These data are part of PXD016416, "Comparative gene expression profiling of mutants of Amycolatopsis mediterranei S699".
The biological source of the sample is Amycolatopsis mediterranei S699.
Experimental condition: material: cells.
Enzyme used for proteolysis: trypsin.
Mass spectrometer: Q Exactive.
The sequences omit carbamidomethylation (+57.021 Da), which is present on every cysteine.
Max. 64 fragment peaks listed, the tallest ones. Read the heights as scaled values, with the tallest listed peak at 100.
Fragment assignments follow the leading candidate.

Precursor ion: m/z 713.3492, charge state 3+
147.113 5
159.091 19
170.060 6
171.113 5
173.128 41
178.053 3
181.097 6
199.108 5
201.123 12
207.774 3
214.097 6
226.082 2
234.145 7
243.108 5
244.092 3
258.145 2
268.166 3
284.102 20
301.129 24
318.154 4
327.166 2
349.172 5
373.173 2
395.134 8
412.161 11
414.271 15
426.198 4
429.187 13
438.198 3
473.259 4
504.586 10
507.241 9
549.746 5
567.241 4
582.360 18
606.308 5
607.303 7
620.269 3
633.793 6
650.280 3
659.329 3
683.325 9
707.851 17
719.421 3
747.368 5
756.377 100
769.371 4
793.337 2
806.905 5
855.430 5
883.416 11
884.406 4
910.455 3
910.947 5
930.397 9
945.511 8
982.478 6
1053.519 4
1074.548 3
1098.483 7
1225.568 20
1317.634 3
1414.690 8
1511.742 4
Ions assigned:
- 147.113: y1
- 159.091: imm. W
- 171.113: internal-AV
- 181.097: internal-PT-H2O
- 199.108: internal-PT
- 226.082: internal-GGE-H2O
- 243.108: internal-NQ
- 244.092: internal-GGE
- 268.166: internal-PAV
- 284.102: b2-NH3
- 301.129: b2
- 327.166: internal-QPT
- 412.161: b3-NH3
- 414.271: y4
- 429.187: b3
- 438.198: internal-PPGGE
- 473.259: y9++
- 567.241: internal-PPGGEE
- 582.360: y6
- 659.329: y13++
- 707.851: y14++
- 719.421: y7
- 747.368: y15-H2O++
- 756.377: y15++
- 806.905: y16++
- 855.430: y17++
- 910.455: y18-H2O++
- 910.947: y18-NH3++
- 945.511: y9
- 1074.548: y10
- 1317.634: y13
- 1414.690: y14
- 1511.742: y15
Sequence: WNQPTPPGGEEPEHPAPAVK
Certainty: near certain, 99%
Close rivals: n/a
Mods: none
Monoisotopic mass: 2137.0229 Da
From protein: YncI copper-binding domain-containing protein (RAM_00475, A0A9R0NQ68)
Position in protein: 161-180
Precursor neutral mass: 2137.026 Da
Peptide ends: one end was not made by the enzyme